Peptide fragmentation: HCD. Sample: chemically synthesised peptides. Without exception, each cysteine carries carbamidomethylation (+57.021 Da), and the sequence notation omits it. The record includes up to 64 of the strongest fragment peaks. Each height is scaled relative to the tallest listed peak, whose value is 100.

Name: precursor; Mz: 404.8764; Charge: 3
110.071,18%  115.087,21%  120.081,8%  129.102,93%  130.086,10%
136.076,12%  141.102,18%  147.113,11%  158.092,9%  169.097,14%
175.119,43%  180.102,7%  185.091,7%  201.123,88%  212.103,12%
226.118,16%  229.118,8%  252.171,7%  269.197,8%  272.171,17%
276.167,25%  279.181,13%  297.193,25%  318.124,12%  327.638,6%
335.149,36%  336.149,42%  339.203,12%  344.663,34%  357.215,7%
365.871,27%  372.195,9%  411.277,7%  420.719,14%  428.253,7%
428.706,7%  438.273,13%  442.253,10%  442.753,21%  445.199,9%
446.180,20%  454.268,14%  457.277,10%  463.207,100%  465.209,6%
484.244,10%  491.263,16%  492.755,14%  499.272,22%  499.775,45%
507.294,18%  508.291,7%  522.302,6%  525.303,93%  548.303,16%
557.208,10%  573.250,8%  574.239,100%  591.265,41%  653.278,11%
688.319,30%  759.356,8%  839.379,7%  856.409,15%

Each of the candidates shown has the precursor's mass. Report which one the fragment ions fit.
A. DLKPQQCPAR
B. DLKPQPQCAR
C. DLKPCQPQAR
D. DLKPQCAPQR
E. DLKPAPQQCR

It's E: DLKPAPQQCR. For the b and y ions, the match counts are 9 for A, 9 for B, 9 for C, 8 for D and 14 for E.

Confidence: firm, 99%
Peak identities:
y1: 175.119
y2: 335.149
y3: 463.207
y4: 591.265
y5: 688.319
y5^2: 344.663
y6: 759.356
y7: 856.409
y7^2: 428.706
y8^2: 492.755
b2: 229.118
b3: 357.215
b4: 454.268
b5: 525.303
y1-NH3: 158.092
y2-NH3: 318.124
y3-H2O: 445.199
y3-NH3: 446.180
y4-NH3: 574.239
y5-NH3^2: 336.149
y7-NH3: 839.379
y8-NH3^2: 484.244
b3-H2O: 339.203
b5-H2O: 507.294
a2: 201.123
int PA-CO: 141.102
int PA: 169.097
int PQ: 226.118
int KPA: 297.193